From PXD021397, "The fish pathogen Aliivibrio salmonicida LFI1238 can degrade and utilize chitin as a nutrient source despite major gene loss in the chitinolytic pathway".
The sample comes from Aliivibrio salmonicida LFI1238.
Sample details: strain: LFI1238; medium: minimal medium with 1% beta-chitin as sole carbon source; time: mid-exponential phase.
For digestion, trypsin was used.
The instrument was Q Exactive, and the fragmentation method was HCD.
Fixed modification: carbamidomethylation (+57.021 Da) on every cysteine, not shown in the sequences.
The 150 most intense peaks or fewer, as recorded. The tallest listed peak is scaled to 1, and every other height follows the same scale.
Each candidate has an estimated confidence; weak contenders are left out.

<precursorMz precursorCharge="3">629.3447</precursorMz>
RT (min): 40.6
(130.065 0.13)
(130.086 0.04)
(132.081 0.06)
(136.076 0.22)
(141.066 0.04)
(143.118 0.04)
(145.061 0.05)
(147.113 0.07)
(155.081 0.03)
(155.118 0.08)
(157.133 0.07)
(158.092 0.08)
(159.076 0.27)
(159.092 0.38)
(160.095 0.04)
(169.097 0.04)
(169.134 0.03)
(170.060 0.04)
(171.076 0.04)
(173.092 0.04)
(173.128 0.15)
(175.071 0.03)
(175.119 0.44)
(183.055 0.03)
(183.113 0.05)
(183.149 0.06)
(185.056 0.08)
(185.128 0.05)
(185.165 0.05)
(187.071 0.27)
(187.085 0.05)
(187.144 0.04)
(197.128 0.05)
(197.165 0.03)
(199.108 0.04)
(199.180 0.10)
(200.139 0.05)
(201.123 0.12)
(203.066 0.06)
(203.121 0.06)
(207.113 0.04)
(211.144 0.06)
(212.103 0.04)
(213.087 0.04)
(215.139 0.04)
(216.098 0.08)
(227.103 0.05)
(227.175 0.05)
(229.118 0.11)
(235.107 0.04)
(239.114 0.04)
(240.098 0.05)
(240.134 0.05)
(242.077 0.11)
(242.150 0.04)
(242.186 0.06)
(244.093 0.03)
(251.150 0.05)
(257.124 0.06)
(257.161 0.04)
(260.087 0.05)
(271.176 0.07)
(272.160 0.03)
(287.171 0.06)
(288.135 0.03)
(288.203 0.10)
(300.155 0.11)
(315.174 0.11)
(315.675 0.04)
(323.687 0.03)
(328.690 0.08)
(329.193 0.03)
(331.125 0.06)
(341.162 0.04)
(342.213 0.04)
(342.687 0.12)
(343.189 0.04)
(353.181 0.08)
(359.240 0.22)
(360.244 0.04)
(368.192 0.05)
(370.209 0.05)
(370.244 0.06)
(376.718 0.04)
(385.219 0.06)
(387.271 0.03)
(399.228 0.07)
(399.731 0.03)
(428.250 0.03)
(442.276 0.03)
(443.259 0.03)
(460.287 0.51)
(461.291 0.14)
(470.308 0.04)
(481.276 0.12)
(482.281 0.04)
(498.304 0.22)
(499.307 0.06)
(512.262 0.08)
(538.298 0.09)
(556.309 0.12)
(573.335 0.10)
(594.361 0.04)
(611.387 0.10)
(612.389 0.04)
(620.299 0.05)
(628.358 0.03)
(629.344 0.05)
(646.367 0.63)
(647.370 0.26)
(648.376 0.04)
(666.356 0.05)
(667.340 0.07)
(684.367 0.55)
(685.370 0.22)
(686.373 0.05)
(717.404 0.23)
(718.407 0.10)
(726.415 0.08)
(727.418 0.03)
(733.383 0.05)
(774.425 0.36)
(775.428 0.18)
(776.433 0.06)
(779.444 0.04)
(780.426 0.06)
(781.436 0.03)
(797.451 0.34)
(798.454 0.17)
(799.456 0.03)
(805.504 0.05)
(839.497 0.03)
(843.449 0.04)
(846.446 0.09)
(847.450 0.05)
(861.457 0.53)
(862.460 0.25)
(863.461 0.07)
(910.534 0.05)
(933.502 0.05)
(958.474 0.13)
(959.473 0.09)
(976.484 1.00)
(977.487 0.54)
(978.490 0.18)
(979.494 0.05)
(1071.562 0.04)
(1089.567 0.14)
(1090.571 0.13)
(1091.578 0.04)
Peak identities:
ion	m/z
y(1) +R	175.119
y(2) +L	288.203
y(3) +A	359.240
y(4) +T	460.287
y(5) +W	646.367
y(5)^2+	323.687
y(6) +A	717.404
y(7) +G	774.425
y(8) +S	861.457
y(9) +D	976.484
y(10) +I	1089.567
b(2) +DA	187.071
b(3) +I	300.155
b(4) +K	428.250
b(5) +Q	556.309
b(6) +Q	684.367
b(6)^2+	342.687
b(7) +L	797.451
b(7)^2+	399.228
b(8) +I	910.534
y(1)-NH3	158.092
y(2)-NH3	271.176
y(3)-NH3	342.213
y(4)-H2O	442.276
y(4)-NH3	443.259
y(5)-NH3^2+	315.174
y(8)-H2O	843.449
y(9)-H2O	958.474
y(10)-H2O	1071.562
b(5)-H2O	538.298
b(6)-H2O	666.356
b(6)-NH3	667.340
b(7)-H2O	779.444
b(7)-NH3	780.426
a(2)	159.076
a(3)	272.160
prec^3+	629.344
internal-SG	145.061
internal-TA-H2O	155.081
internal-AI-CO	157.133
internal-TA	173.092
internal-DS-CO	175.071
internal-DS-H2O	185.056
internal-AI	185.128
internal-LI-CO	199.180
internal-ID-CO	201.123
internal-DS	203.066
internal-SGA	216.098
internal-LI	227.175
internal-ID	229.118
internal-DSG-H2O	242.077
internal-QL	242.150
internal-IK	242.186
internal-QQ	257.124
internal-KQ	257.161
internal-DSG	260.087
internal-WT	288.135
internal-DSGA	331.125
internal-QQL	370.209
internal-IKQ	370.244
internal-KQQ	385.219
internal-IKQQ	498.304
imm(W)	159.092
imm(W) isotope	160.095
y(5)-NH3^2+ isotope	315.675
b(6)^2+ isotope	343.189
y(3) isotope	360.244
b(7)^2+ isotope	399.731
y(4) isotope	461.291
internal-IKQQ isotope	499.307
y(5) isotope	647.370
y(5) 2nd isotope	648.376
b(6) isotope	685.370
b(6) 2nd isotope	686.373
y(6) isotope	718.407
y(7) isotope	775.428
y(7) 2nd isotope	776.433
b(7)-NH3 isotope	781.436
b(7) isotope	798.454
b(7) 2nd isotope	799.456
y(8) isotope	862.460
y(8) 2nd isotope	863.461
y(9)-H2O isotope	959.473
y(9) isotope	977.487
y(9) 2nd isotope	978.490
y(9) 3rd isotope	979.494
y(10) isotope	1090.571
y(10) 2nd isotope	1091.578
Peptide: DAIKQQLIDSGAWTALR
Est. probability: 0.99
Other contenders: none
Elemental formula: C83H136N24O26 | Theoretical neutral mass: 1885.0058 Da | Bond coverage: 15 of 16 | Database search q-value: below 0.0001 | From protein: Na(+)-translocating NADH-quinone reductase subunit A (nqrA, B6EIC3) | Location: 116-132 | Taxon: Aliivibrio salmonicida | Precursor neutral mass: 1885.012 Da | Residues whose order the peaks leave open: D1-A2